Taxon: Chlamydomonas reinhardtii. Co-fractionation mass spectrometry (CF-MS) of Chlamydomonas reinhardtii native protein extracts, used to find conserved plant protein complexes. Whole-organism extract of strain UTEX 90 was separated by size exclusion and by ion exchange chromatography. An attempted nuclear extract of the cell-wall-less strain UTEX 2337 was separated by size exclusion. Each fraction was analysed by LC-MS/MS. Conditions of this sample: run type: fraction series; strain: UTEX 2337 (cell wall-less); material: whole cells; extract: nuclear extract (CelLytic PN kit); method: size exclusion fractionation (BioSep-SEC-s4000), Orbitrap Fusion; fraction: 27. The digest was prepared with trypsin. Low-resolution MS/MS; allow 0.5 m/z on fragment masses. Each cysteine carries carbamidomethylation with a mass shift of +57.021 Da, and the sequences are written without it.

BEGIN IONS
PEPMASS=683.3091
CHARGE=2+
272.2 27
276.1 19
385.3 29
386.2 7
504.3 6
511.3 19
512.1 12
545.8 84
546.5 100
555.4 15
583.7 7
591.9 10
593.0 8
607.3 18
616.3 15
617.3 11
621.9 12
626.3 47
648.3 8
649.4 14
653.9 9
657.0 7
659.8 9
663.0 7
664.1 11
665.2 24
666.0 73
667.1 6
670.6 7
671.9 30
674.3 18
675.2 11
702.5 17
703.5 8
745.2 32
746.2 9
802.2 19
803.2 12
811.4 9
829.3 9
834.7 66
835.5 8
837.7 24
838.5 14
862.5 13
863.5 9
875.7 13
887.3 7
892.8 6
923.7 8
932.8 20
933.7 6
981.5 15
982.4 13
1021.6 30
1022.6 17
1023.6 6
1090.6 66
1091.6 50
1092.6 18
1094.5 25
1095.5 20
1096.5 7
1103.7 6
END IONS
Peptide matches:
#1 DCPMCFGLLPR, high
Modifications: only the fixed ones
Formula: C58H92N16O16S3
Explained intensity: 34%
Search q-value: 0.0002
From protein: tRNA pseudouridine(55) synthase (CHLRE_12g506900v5, A0A2K3D2W1)
Residues: 201-211
Species: Chlamydomonas reinhardtii
Measured neutral mass: 1364.604 Da
Peak annotations:
272.2 → y2
276.1 → b2
385.3 → y3
386.2 → y3 iso1
504.3 → b4
545.8 → y9++
555.4 → y5
674.3 → prec-H2O++
702.5 → y6
703.5 → y6 iso1
811.4 → b6
862.5 → y7
863.5 → y7 iso1
981.5 → b8
1090.6 → y9
1091.6 → y9 iso1
1094.5 → b9
1095.5 → b9 iso1